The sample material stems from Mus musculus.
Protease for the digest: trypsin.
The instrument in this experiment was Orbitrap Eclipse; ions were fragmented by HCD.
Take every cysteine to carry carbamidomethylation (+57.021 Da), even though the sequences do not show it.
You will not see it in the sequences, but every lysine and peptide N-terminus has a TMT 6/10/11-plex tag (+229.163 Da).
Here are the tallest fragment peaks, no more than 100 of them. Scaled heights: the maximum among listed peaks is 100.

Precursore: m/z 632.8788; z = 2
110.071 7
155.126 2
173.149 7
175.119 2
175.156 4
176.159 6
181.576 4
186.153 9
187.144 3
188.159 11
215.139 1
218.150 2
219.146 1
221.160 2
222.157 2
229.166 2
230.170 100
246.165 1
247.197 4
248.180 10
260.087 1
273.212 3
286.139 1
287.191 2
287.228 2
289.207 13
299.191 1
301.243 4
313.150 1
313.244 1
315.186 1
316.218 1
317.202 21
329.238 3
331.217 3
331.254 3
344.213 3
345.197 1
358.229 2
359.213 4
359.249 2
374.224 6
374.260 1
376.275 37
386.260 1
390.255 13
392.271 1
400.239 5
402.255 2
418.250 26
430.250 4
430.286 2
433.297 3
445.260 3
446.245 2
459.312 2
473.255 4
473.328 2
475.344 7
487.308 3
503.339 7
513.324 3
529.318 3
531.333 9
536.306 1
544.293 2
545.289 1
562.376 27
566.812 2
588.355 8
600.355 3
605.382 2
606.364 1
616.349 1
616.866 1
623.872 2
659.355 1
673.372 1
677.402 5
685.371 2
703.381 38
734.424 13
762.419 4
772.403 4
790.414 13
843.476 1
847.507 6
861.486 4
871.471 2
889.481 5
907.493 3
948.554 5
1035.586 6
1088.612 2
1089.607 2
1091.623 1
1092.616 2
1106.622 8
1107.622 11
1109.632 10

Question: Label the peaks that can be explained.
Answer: [(376.275, "y(1) +K"), (475.344, "y(2) +V"), (562.376, "y(3) +S"), (677.402, "y(4) +D"), (734.424, "y(5) +G"), (847.507, "y(6) +L"), (948.554, "y(7) +T"), (317.202, "b(1) +S"), (418.250, "b(2) +T"), (531.333, "b(3) +L"), (588.355, "b(4) +G"), (703.381, "b(5) +D"), (790.414, "b(6) +S"), (889.481, "b(7) +V"), (359.249, "y(1)-NH3"), (400.239, "b(2)-H2O"), (513.324, "b(3)-H2O"), (685.371, "b(5)-H2O"), (772.403, "b(6)-H2O"), (871.471, "b(7)-H2O"), (289.207, "a(1)"), (390.255, "a(2)"), (503.339, "a(3)"), (762.419, "a(6)"), (861.486, "a(7)"), (623.872, "precursor-H2O^2"), (187.144, "int. TL-CO"), (215.139, "int. TL"), (260.087, "int. GDS"), (286.139, "int. LGD"), (230.170, "cleaved tag")]

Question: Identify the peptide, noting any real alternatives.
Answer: {"STLGDSVK": "99%"}

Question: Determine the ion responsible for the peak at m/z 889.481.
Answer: At m/z 889.481: b(7), corresponding to the first 7 residues (STLGDSV), charge 1+.